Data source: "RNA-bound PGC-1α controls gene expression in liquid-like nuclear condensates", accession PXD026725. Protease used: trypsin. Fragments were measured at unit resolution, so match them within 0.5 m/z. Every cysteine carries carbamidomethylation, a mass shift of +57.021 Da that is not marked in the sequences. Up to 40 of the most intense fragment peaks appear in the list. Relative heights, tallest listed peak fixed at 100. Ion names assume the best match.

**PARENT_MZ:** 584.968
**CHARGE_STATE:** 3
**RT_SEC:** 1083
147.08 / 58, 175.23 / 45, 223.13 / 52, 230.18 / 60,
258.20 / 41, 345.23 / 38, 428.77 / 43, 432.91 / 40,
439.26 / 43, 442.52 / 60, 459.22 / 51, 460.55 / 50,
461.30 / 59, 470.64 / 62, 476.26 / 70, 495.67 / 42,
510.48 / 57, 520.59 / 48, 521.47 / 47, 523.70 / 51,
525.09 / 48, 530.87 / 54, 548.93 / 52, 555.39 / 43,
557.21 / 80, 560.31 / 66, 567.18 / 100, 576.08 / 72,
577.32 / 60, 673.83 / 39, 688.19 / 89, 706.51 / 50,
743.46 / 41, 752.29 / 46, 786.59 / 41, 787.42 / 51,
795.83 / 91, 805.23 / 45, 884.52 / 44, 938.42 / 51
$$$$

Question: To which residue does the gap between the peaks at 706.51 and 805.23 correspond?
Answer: Observed difference: 98.72. Matching residue: valine (V). Residue mass: 99.07.

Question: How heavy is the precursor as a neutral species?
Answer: Computed: 1751.882 Da. Method: (m/z − 1.00728) × 3.

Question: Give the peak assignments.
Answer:
| m/z | ion |
|---|---|
| 147.08 | y1 +K |
| 476.26 | y4 +SNQ |
| 706.51 | y6 +ET |
| 805.23 | y7 +V |
| 688.19 | y12(2+) |
| 752.29 | y13(2+) +Q |
| 795.83 | y14(2+) +S |
| 530.87 | y14(3+) |
| 223.13 | a2 |

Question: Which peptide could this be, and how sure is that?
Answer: YSQGRKDIVETSNQK [0.99]

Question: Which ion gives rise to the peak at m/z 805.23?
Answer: You are looking at y7 at m/z 805.23, which corresponds to the last 7 residues (VETSNQK), charge 1+.

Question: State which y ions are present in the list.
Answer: y1, y4, y6, y7, y12, y13 and y14.